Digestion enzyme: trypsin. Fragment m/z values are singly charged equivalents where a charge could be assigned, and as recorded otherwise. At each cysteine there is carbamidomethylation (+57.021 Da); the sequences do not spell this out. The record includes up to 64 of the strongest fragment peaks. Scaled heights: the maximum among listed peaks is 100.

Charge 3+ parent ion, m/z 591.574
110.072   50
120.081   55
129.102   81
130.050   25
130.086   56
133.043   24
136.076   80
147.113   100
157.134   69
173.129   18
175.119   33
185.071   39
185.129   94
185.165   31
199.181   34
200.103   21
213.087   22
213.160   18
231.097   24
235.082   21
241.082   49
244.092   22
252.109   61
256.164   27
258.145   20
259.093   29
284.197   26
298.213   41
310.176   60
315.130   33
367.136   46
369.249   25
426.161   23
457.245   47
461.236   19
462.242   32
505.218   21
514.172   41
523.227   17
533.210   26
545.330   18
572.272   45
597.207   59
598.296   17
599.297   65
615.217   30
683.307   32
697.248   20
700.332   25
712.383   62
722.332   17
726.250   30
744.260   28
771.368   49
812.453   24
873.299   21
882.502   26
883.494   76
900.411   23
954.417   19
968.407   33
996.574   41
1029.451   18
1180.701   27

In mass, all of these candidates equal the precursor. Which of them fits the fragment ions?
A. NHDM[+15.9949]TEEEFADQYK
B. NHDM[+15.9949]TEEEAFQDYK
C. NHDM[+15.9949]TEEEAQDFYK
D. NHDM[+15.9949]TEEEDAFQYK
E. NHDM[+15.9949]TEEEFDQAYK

Candidate C, NHDM[+15.9949]TEEEAQDFYK. For the b and y ions, the match counts are 11 for A, 12 for B, 14 for C, 11 for D and 11 for E.

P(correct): 99%
Labelled peaks: {"y1": 147.113, "y1-H2O": 129.102, "Imm-Y": 136.076, "b2": 252.109, "y2": 310.176, "b5-H2O": 597.207, "y1-NH3": 130.086, "Imm-F": 120.081, "Imm-H": 110.072, "y6": 771.368, "internal EE-H2O": 241.082, "y3": 457.245, "b3": 367.136, "y4": 572.272, "b4": 514.172, "internal AQD": 315.130, "y5-NH3": 683.307, "b5": 615.217, "b6-H2O": 726.250, "internal EE": 259.093, "b6": 744.260, "y5": 700.332, "internal TE": 231.097, "y7": 900.411, "internal TE-H2O": 213.087, "internal QD": 244.092, "b2-NH3": 235.082, "internal AQ": 200.103, "b7": 873.299, "y8": 1029.451}